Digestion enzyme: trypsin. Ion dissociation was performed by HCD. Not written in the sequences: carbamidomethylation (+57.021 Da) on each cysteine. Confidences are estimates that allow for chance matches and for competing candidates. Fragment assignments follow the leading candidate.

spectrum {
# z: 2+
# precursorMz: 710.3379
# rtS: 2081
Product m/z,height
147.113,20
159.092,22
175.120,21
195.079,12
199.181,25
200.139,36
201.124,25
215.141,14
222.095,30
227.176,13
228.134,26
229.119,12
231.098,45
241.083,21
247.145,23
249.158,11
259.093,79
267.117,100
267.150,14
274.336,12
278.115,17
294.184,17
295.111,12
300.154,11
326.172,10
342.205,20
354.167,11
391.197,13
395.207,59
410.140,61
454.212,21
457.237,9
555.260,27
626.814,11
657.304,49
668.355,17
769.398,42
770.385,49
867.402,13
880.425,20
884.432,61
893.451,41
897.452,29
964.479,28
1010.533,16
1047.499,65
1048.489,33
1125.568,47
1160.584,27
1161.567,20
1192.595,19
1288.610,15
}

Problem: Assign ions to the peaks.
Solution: 147.113 y1 | 294.184 y2 | 454.212 y3 | 555.260 y4 | 668.355 y5 | 769.398 y6 | 897.452 y7 | 1010.533 y8 | 1125.568 y9 | 1288.610 y10 | 295.111 b2 | 410.140 b3 | 880.425 y7-NH3 | 267.117 a2

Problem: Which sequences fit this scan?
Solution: MYDLQTLTCFK
Confidence: near certain, 99%

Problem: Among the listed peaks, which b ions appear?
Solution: b2 and b3.

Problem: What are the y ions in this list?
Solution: y1, y2, y3, y4, y5, y6, y7, y8, y9 and y10.

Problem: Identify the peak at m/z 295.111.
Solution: What appears at m/z 295.111 is b2, namely the first 2 residues (MY), charge 1+.